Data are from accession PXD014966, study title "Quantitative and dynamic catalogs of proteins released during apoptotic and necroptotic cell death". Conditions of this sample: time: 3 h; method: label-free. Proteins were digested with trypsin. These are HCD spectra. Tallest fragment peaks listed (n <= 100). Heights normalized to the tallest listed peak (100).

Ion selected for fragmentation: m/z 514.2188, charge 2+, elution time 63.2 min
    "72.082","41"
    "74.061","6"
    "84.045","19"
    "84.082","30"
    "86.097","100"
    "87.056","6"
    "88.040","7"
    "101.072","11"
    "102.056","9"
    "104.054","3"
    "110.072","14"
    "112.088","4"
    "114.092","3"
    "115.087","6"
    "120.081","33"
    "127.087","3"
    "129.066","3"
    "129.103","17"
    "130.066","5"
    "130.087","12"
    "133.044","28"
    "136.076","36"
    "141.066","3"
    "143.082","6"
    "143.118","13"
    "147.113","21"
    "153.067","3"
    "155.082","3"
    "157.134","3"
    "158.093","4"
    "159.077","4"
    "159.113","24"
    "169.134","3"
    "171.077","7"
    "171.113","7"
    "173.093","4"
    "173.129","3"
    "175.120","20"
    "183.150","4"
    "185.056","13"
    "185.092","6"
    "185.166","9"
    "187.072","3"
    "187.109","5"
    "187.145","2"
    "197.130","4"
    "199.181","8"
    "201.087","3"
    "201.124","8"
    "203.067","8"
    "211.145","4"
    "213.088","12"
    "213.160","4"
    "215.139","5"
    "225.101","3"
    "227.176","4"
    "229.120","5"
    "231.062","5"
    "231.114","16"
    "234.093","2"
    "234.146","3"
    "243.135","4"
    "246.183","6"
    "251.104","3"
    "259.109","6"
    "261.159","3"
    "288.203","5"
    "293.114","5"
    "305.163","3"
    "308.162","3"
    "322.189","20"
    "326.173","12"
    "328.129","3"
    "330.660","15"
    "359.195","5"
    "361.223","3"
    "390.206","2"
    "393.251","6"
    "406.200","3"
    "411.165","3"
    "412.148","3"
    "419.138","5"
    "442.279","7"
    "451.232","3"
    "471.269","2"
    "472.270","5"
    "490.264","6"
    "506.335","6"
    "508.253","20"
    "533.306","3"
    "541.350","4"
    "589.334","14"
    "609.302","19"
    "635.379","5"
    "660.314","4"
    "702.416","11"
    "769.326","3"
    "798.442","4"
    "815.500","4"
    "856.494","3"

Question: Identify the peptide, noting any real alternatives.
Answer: (pyro)-QFC(cam)TGEFR 99%

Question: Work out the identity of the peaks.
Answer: {"y1": 175.120, "y2": 322.189, "y3": 451.232, "y4": 508.253, "y5": 609.302, "y6": 769.326, "b2": 259.109, "b3": 419.138, "y1-17": 158.093, "y2-17": 305.163, "a1": 84.045, "a2": 231.114, "immonium T": 74.061, "immonium Q": 101.072, "immonium E": 102.056, "immonium R-17": 112.088, "immonium F": 120.081, "immonium C(cam)": 133.044}